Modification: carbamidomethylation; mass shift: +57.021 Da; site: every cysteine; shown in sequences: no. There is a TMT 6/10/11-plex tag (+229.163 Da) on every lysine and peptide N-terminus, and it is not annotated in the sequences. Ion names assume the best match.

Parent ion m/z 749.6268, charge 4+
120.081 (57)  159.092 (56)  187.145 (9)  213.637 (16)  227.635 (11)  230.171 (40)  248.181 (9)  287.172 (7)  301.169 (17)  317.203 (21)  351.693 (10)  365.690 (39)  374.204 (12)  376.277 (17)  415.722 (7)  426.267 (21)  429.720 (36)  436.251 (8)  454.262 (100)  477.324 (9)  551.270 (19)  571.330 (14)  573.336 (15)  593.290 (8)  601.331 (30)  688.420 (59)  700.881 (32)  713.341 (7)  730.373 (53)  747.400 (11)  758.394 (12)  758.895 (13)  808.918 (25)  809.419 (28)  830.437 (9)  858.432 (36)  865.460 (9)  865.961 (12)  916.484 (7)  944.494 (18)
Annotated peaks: 454.262 [b2], 688.420 [y4], 120.081 [Imm-F], 159.092 [Imm-W], 730.373 [b4], 230.171 [cleaved tag], 365.690 [b4^2], 858.432 [b5], 429.720 [b5^2], 601.331 [b3], 317.203 [b1], 426.267 [a2], 551.270 [b7^2], 301.169 [b3^2], 376.277 [y1], 573.336 [a3], 227.635 [b2^2], 830.437 [a5], 477.324 [y2], 436.251 [b2-18]
Rank 1: SHFEQWGTLTDCVVM(+15.99)RDPNTK (confidence 90%)
Calculated monoisotopic mass: 2994.4734 Da
Mass error: +1.6 ppm
Bonds covered: 9 of 20
Taxon: Mus musculus

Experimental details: The biological material was derived from Mus musculus. Recorded for this sample: material: spinal cord, Triton X-100 insoluble fraction; extract: 0.5% Triton X-100 insoluble fraction. The digesting enzyme was trypsin. Acquisition was done on Orbitrap Fusion Lumos.